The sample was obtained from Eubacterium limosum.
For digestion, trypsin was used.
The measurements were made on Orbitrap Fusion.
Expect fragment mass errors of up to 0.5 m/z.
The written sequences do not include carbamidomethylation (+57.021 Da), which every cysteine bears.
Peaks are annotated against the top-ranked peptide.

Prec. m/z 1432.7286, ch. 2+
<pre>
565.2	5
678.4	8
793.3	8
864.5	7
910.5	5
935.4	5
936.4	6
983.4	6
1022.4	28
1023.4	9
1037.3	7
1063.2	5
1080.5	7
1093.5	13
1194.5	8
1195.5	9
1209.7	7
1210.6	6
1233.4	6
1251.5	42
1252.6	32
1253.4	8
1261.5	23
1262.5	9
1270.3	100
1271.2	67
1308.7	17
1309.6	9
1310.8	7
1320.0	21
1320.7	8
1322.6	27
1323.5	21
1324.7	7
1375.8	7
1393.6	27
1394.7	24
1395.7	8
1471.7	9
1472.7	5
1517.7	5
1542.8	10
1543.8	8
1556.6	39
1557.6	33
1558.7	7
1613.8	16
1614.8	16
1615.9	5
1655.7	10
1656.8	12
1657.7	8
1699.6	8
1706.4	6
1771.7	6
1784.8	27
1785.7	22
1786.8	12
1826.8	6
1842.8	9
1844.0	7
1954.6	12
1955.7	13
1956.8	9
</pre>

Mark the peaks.
565.2: y(5); 678.4: y(6); 793.3: y(7); 864.5: y(8); 935.4: y(9); 1022.4: y(10); 1093.5: y(11); 1194.5: y(12); 1251.5: y(13); 1322.6: y(14); 1393.6: y(15); 1556.6: y(16); 1655.7: y(17); 1784.8: y(18); 1270.3: y(25)++; 910.5: b(8); 1080.5: b(10); 1209.7: b(11); 1308.7: b(12); 1471.7: b(13); 1542.8: b(14); 1613.8: b(15); 1771.7: b(17); 1842.8: b(18); 1023.4: y(10) isotope; 1210.6: b(11) isotope; 1252.6: y(13) isotope; 1309.6: b(12) isotope; 1323.5: y(14) isotope; 1394.7: y(15) isotope; 1472.7: b(13) isotope; 1543.8: b(14) isotope; 1557.6: y(16) isotope; 1614.8: b(15) isotope; 1656.8: y(17) isotope; 1785.7: y(18) isotope

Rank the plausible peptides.
ILVPMINEGIEVYAAGTASAADIDTAMK [99%]